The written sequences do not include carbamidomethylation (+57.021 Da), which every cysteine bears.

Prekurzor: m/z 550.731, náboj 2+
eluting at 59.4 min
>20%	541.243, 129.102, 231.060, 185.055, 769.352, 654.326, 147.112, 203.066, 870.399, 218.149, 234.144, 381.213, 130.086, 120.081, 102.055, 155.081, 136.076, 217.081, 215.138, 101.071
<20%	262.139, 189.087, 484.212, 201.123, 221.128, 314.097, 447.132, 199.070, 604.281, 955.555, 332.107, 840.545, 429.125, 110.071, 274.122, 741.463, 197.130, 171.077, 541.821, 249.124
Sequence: DDTDICFSK
How sure: 0.99
Modifications: only the fixed ones; Formula: C45H69N11O19S; Calculated mass: 1099.4492 Da; Explained intensity: 69%; Bonds covered: 7 of 8; Protein match: Ras-specific guanine nucleotide-releasing factor 2 (RASGRF2, O14827); Location: 621-629; Observed mass: 1099.447 Da; Order taken from the database: none
Peaks accounted for: 541.243 is y4, 129.102 is y1-H2O, 231.060 is b2, 769.352 is y6, 654.326 is y5, 147.112 is y1, 203.066 is a2, 870.399 is y7, 234.144 is y2, 381.213 is y3, 130.086 is y1-NH3, 120.081 is imm F, 217.081 is internal DT, 189.087 is internal DT-CO, 484.212 is y8-H2O²⁺, 314.097 is b3-H2O, 447.132 is b4, 199.070 is internal DT-H2O, 332.107 is b3, 429.125 is b4-H2O, 274.122 is internal IC

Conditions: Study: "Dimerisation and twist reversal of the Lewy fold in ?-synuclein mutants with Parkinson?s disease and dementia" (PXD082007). The sample comes from Homo sapiens. The protease here was trypsin. Fragmentation = HCD.